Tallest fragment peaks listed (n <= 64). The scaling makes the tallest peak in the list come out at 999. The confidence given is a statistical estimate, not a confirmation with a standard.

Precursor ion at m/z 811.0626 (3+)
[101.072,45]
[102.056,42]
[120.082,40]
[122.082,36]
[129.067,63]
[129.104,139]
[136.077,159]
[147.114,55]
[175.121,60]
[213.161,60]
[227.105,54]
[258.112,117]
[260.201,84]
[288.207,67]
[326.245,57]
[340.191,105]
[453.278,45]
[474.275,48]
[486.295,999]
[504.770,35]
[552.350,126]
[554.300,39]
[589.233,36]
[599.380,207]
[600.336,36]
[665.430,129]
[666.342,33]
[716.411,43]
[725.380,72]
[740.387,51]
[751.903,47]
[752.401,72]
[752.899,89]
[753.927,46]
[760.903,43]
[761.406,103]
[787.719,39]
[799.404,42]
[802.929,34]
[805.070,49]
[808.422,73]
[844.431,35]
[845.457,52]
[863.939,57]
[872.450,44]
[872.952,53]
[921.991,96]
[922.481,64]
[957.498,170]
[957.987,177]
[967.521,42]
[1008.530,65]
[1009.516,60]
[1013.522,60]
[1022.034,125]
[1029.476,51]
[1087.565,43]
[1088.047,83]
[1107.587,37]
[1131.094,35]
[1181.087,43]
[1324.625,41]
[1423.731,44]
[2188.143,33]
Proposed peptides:
1. AGEMEAVQHLEEVYENKGEIR: 0.99
Formula: C103H163N29O37S | Theoretical neutral mass: 2430.1485 Da | Precursor error: +7.2 ppm | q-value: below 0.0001 | Protein: 4-hydroxy-3-methylbut-2-enyl diphosphate reductase (ispH, A0A8S0WGN4) | Organism: Acididesulfobacillus acetoxydans | Measured neutral mass: 2430.166 Da
Assignments: 957.50 y16^2, 136.08 Imm-Y, 1022.03 y17^2, 258.11 b3, 921.99 y15^2, 808.42 y13^2, 288.21 y2, 1008.53 y8, 129.07 b2, 1013.52 y17-NH3^2, 175.12 y1, 863.94 y14-NH3^2, 872.95 y14^2 13C, 845.46 y7, 805.07 p-H2O^3, 474.28 y4, 101.07 a2, 872.45 y14^2, 1087.57 y18^2, 716.41 y6, 102.06 Imm-E, 799.40 y13-H2O^2, 1324.63 b12, 554.30 y9^2, 1107.59 y9, 589.23 b6, 504.77 y8^2

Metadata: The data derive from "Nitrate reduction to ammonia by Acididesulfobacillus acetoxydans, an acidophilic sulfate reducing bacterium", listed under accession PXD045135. Sample source (organism): Acididesulfobacillus acetoxydans. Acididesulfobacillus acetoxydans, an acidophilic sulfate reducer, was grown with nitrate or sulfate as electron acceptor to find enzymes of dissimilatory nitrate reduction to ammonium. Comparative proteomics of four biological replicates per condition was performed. The sample: strain: DSM 29876; material: cells; medium: anoxic basal medium with glycerol and yeast extract; time: mid-exponential phase; treatment: nitrate as electron acceptor (20 mM nitrate). Digest: trypsin. Mass spectrometer: Orbitrap Exploris 480. Fragmentation method: HCD.